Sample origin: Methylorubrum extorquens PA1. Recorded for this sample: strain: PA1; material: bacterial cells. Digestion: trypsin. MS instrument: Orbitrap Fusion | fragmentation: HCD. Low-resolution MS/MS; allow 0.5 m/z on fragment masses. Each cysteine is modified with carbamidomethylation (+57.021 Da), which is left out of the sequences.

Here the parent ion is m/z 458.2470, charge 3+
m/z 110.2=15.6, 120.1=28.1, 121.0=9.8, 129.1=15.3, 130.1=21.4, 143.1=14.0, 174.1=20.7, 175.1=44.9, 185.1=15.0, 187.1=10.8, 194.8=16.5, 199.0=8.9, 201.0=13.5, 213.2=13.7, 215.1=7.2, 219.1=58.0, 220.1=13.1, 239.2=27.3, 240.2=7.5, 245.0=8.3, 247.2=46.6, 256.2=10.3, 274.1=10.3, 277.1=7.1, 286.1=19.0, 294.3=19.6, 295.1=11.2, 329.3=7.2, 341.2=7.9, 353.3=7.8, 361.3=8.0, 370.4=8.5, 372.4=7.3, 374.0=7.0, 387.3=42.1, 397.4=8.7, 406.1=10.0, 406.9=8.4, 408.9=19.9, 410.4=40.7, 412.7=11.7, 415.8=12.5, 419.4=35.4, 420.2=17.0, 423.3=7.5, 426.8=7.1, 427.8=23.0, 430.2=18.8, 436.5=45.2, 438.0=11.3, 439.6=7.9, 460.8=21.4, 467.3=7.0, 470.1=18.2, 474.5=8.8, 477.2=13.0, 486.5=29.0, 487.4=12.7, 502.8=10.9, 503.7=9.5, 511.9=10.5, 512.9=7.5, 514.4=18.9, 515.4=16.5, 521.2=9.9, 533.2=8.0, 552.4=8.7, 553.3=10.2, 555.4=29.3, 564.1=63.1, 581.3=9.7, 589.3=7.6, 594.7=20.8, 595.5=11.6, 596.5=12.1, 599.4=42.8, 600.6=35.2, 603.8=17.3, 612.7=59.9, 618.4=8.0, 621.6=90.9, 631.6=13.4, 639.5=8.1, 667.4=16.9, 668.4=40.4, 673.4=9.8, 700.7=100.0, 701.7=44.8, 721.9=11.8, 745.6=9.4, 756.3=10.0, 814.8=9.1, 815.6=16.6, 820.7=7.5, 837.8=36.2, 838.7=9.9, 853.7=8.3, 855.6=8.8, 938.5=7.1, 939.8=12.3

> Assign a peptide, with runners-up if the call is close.
MDSTTHTLVLVR (0.99)

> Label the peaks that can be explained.
110.2: imm H | 175.1: y1 | 219.1: a2 | 247.2: b2 | 274.1: y2 | 387.3: y3 | 419.4: y7^2 | 470.1: y8^2 | 486.5: y4 | 487.4: y4 iso1 | 564.1: y10^2 | 599.4: y5 | 621.6: y11^2 | 673.4: b6 | 700.7: y6 | 701.7: y6 iso1 | 837.8: y7 | 838.7: y7 iso1 | 938.5: y8

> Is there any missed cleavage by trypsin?
No missed sites.

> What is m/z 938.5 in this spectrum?
m/z 938.5 represents y8, namely the last 8 residues (THTLVLVR), charge 1+.

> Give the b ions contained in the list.
b2 and b6.